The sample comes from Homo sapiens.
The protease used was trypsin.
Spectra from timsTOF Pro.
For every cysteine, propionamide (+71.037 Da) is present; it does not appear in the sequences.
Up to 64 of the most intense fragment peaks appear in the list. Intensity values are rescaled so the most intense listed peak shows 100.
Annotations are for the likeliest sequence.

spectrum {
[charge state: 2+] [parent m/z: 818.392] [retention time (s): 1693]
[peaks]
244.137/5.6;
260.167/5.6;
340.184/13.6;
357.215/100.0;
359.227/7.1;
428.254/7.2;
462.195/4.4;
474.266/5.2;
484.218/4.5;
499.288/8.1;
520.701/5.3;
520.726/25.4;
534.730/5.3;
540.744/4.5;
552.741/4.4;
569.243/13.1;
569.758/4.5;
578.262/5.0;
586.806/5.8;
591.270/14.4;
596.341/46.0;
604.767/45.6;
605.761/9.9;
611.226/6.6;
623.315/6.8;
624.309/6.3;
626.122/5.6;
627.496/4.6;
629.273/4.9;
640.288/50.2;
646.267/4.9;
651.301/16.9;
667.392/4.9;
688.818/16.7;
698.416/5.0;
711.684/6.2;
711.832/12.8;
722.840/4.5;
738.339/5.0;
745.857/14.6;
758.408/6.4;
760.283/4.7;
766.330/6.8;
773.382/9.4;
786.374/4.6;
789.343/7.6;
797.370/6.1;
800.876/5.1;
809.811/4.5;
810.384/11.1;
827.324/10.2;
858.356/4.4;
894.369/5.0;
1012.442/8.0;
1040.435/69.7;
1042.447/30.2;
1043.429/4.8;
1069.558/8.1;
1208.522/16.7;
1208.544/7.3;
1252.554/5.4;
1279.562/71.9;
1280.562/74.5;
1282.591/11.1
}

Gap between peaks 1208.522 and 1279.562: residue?
For a gap of 71.040, the match is alanine (A), with residue mass 71.037.

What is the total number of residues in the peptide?
It has 15 residues.

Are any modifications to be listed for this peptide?
No, nothing to report.

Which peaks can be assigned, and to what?
y3 +PLQ at 357.215, y4 +A at 428.254, y5 +A at 499.288, y6 +P at 596.341, y13(2+) at 711.832, b5 at 651.301, b9 at 1040.435, b9(2+) at 520.726, b10(2+) +P at 569.243, b11 +A at 1208.522, b11(2+) at 604.767, b12 +A at 1279.562, b12(2+) at 640.288, b13(2+) +P at 688.818, y3-NH3 at 340.184, b7-H2O at 894.369, a9 at 1012.442, b12 isotope at 1280.562

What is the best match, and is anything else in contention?
1. NVHYHCSGAPAAPLQ 99%